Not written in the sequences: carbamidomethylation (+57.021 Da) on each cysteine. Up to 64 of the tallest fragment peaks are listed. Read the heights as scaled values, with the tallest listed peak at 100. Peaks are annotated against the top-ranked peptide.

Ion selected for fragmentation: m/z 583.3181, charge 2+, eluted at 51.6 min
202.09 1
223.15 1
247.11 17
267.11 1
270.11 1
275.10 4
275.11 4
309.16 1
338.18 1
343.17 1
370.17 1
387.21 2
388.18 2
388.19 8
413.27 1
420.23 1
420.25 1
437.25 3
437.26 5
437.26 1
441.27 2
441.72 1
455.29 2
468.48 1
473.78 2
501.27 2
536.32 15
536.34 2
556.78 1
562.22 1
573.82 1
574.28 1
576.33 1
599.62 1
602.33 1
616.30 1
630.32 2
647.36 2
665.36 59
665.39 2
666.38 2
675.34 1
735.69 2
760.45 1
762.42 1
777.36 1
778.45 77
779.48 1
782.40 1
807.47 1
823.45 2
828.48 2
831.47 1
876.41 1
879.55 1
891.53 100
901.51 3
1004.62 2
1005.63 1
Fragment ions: 536.32 [y4]; 665.36 [y5]; 501.27 [b5]; 630.32 [b6]; 777.36 [b7]; 647.36 [y5-H2O]
Interpretation: AKSVDEFNKK (80%)
Measured neutral mass: 1164.622 Da

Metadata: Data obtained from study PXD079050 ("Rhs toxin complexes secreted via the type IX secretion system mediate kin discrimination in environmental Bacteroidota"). Organism: Chryseobacterium nematophagum. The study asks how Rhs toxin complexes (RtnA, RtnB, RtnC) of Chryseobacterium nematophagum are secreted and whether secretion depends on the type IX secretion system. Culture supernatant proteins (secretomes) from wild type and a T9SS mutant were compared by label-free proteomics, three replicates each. Experimental condition: material: culture supernatant (secreted proteins); genotype: wild type; time: overnight culture; extract: TCA precipitation. Digest: trypsin. The data come from timsTOF HT.